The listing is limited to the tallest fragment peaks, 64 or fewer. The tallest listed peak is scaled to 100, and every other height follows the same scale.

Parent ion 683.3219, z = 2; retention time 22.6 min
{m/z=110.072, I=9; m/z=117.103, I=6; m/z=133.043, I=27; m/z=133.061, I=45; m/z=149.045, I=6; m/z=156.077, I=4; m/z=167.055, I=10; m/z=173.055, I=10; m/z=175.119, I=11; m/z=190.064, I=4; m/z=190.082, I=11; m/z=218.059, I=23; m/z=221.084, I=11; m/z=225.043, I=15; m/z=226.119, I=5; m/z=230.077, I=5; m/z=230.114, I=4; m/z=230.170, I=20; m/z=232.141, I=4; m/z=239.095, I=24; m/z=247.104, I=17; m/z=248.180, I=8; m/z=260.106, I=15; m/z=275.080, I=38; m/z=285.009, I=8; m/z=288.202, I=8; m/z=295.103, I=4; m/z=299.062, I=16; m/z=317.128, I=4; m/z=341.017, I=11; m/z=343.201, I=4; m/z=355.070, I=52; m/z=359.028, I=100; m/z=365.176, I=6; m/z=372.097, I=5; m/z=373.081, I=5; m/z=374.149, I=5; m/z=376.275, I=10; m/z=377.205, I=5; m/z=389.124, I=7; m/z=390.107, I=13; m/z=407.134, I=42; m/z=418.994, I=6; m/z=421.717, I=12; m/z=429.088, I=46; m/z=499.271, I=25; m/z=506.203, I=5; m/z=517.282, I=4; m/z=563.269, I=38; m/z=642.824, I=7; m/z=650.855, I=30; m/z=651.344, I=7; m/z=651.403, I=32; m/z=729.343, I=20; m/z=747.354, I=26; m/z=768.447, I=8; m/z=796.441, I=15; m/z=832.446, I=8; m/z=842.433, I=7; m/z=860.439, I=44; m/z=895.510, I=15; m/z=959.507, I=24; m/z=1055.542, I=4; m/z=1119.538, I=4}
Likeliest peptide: (tmt)-M(ox)ADPSIVC(cam)GGN 0.99
Modified residues: a TMT 6/10/11-plex tag on the N-terminus, oxidation on M1 and carbamidomethylation on C8
Elemental formula: C52[13C]4H93N14[15N]O20S2
Mass error: +1.8 ppm
Share of listed intensity explained: 47%
Bonds covered: 8 of 10
Protein match: Pyruvate:ferredoxin oxidoreductase (nifJ, A0ABX6NC80)
Protein positions: 1170-1180
Peaks accounted for:
  133.061 y1
  190.082 y2
  247.104 y3
  407.134 y4
  506.203 y5
  377.205 b1
  563.269 b3
  747.354 b5
  860.439 b6
  959.507 b7
  1119.538 b8
  173.055 y2-NH3
  230.077 y3-NH3
  389.124 y4-H2O
  390.107 y4-NH3
  499.271 b3-CH4SO
  729.343 b5-H2O
  796.441 b6-CH4SO
  842.433 b6-H2O
  895.510 b7-CH4SO
  1055.542 b8-CH4SO
  832.446 a6
  275.080 internal C(cam)GG
  317.128 internal VC(cam)G
  374.149 internal VC(cam)GG
  133.043 immonium C(cam)
  230.170 intact tag

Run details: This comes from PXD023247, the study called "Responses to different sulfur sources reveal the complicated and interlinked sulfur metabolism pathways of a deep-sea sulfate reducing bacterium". The sample is from Oceanidesulfovibrio marinus. The sample: run type: fraction series; strain: CS1; material: cells. Digest: trypsin. MS2 spectra: HCD, acquired on Q Exactive Plus.